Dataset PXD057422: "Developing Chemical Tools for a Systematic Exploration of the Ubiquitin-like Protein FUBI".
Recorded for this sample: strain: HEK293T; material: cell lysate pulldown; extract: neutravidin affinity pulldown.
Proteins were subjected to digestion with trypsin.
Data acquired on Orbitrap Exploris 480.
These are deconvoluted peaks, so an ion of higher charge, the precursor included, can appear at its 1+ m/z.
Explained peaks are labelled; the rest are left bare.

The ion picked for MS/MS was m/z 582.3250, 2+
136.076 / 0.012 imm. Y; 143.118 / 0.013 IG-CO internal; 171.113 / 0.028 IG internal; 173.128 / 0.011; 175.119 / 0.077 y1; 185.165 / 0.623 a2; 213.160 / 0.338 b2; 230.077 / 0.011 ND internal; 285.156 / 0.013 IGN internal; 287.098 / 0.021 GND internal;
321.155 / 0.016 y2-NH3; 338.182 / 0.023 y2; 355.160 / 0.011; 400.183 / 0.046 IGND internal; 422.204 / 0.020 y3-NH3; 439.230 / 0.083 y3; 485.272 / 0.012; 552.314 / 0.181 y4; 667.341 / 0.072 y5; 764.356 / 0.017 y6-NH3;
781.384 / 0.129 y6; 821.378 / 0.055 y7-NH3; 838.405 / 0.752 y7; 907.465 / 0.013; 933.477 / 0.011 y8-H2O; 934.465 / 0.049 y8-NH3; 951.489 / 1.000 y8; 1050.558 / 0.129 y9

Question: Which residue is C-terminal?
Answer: Arginine, R.

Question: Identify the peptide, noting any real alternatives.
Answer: IVIGNDITYR, probability 99%